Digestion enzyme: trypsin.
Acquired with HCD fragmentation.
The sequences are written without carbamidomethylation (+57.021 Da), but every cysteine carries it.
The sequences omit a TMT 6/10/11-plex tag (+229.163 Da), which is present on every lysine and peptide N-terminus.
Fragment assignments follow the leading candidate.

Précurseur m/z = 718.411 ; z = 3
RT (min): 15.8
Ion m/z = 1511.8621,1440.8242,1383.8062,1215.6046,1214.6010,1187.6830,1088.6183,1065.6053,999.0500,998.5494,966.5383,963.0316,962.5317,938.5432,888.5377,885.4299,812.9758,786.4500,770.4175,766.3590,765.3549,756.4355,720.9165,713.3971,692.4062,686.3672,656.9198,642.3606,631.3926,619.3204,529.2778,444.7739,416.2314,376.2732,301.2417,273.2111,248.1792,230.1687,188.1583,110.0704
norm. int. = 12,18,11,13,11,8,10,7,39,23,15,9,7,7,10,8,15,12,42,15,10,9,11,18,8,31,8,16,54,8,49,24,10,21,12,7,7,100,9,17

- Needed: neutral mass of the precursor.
  It is 2152.211 Da, since (m/z − 1.00728) × 3 gives that value.

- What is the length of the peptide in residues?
  A total of 17 residues.

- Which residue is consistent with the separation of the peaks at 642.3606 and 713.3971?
  Spacing 71.0365 -> alanine (A), residue mass 71.0371.

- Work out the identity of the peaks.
  y1 +K = 376.27 | y4 +PGT = 631.39 | y6 +TR = 888.54 | y6²⁺ = 444.77 | y8 +AE = 1088.62 | y9 +V = 1187.68 | y11 +PV = 1383.81 | y11²⁺ = 692.41 | y12 +G = 1440.82 | y12²⁺ = 720.92 | y13 +A = 1511.86 | y13²⁺ = 756.44 | y14²⁺ +L = 812.98 | b3 +PSD = 529.28 | b4 +L = 642.36 | b5 +A = 713.40 | b6 +G = 770.42 | b8 +PV = 966.54 | b9 +V = 1065.61 | a8 = 938.54 | intact tag = 230.17

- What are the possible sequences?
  {"PSDLAGPVVAETRPGTK": "99%"}

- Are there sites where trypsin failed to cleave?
  No missed sites.

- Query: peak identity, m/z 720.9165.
  m/z 720.9165 is labelled y12²⁺, which refers to the last 12 residues (GPVVAETRPGTK), charge 2+.

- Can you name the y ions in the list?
  y1, y4, y6, y8, y9, y11, y12, y13 and y14.

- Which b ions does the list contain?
  b3, b4, b5, b6, b8 and b9.